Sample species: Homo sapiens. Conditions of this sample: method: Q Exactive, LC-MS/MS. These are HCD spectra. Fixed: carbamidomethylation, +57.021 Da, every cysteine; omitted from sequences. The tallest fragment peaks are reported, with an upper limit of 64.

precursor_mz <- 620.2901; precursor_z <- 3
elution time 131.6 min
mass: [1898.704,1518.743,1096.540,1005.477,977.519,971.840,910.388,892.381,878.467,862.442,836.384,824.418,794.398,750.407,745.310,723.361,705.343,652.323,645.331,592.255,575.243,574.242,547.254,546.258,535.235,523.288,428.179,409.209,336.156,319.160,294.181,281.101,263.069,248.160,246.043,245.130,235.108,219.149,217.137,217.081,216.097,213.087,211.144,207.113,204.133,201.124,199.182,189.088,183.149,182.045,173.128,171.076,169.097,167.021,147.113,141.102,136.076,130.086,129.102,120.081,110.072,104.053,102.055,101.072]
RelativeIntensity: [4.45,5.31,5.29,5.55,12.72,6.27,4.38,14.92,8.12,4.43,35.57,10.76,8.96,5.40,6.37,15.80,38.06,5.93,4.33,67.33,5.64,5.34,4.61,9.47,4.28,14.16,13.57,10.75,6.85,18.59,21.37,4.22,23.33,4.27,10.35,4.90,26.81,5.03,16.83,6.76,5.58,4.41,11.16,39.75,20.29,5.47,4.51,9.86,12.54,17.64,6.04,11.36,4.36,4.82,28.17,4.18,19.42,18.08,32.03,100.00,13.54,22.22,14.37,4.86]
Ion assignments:
m/z 147.113: y1+ +K
m/z 204.133: y2+ +G
m/z 319.160: y3+ +D
m/z 535.235: y5+ +SE
m/z 592.255: y6+ +G
m/z 705.343: y7+ +I
m/z 836.384: y8+ +M
m/z 1096.540: y10+ +FI
m/z 235.108: b2+ +SF
m/z 336.156: b3+ +T
m/z 910.388: b8+
m/z 129.102: y1-H2O+
m/z 130.086: y1-NH3+
m/z 574.242: y6-H2O+
m/z 745.310: b7-H2O+
m/z 892.381: b8-H2O+
m/z 1005.477: b9-H2O+
m/z 207.113: a2+
m/z 189.088: internal-SE-CO
m/z 213.087: internal-PD
m/z 216.097: internal-SQ
m/z 217.081: internal-SE
m/z 217.137: internal-IM-CO
m/z 245.130: internal-IM
m/z 428.179: internal-PDSQ
m/z 575.243: internal-PDSQF
m/z 101.072: immonium Q
m/z 102.055: immonium E
m/z 104.053: immonium M
m/z 120.081: immonium F
Possible sequences:
* SFTPDSQFIMIGSEDGK [0.99]
Elemental formula: C81H123N19O29S; Mass error: +1.6 ppm; From protein: WD repeat-containing protein 82 (WDR82, Q6UXN9); Protein positions: 246-262; Neutral mass: 1857.848 Da; Order not fixed by the main ion series: S1-F2, P4-Q7, S13-E14